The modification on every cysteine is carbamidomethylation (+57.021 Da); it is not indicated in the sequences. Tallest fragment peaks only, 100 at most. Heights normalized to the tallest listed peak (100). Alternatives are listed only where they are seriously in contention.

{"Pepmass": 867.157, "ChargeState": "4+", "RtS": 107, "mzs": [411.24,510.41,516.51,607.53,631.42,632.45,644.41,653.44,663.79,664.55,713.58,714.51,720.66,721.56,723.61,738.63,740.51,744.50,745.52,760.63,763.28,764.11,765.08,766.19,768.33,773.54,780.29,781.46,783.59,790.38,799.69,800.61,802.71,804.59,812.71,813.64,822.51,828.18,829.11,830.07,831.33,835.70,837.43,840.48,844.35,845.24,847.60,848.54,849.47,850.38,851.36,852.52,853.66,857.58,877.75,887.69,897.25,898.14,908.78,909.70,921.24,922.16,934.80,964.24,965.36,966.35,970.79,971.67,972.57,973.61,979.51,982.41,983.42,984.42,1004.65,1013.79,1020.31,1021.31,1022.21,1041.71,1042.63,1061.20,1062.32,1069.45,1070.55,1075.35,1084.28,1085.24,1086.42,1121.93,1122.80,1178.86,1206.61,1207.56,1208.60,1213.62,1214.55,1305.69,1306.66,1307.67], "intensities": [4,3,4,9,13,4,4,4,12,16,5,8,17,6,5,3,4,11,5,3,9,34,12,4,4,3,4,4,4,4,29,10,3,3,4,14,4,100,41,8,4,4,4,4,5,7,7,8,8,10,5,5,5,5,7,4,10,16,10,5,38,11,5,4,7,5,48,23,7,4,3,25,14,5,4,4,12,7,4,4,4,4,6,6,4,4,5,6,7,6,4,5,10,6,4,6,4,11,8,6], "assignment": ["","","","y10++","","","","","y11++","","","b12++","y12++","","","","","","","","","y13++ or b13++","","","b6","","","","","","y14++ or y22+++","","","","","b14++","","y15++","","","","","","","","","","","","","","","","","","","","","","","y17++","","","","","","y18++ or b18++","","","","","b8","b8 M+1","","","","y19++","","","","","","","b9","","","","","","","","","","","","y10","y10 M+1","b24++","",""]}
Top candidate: DQVDYM[+15.9949]DVSTQ[+0.9840]QVVSVGASLIPFLEHDDANR
Est. probability: 0.40
Competing matches: DQVDYM[+15.9949]DVSTQQ[+0.9840]VVSVGASLIPFLEHDDANR (prob. 0.35); DQVDYM[+15.9949]DVSTQQVVSVGASLIPFLEHDDAN[+0.9840]R (prob. 0.10); DQ[+0.9840]VDYM[+15.9949]DVSTQQVVSVGASLIPFLEHDDANR (prob. 0.05)
The site of the modification is ambiguous.
Precursor neutral mass: 3464.599 Da

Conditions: Proteolytic enzyme: trypsin. The peptides were measured on LTQ Orbitrap Velos. Fragments were measured at unit resolution, so match them within 0.5 m/z.